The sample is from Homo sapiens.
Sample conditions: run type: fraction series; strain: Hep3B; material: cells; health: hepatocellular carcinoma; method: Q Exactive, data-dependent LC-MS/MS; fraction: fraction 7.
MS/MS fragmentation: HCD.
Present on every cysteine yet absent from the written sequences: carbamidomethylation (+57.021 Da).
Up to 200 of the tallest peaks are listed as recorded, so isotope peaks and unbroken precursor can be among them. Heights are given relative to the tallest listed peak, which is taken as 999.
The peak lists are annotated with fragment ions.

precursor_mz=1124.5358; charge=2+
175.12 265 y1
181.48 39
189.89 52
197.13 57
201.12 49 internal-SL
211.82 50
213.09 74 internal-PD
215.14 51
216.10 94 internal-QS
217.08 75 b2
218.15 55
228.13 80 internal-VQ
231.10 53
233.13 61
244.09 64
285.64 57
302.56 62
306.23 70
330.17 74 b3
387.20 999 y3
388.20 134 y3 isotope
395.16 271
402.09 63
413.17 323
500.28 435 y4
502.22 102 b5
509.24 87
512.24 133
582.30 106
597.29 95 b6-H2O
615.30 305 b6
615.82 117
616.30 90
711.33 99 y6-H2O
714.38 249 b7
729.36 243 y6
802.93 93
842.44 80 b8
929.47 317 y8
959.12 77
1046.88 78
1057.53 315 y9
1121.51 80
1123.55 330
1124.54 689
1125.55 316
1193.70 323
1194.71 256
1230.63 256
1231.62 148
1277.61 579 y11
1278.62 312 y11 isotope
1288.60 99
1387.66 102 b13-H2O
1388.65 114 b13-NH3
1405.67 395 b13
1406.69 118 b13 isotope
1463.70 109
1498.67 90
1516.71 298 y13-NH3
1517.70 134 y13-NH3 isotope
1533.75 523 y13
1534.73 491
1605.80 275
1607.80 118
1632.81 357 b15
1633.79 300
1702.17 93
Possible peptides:
  TDLDGLVQQGYQSLNDIPDR as its M+1 isotope	0.90
Monoisotopic mass: 2246.0815 Da
Bond coverage: 15 of 19
Protein: Prominin-1 (PROM1, O43490)
Species: Homo sapiens
Precursor neutral mass: 2247.057 Da (M+1 peak)
Residues whose order the peaks leave open: T1-D2, D4-G5, G10-Y11, P18-D19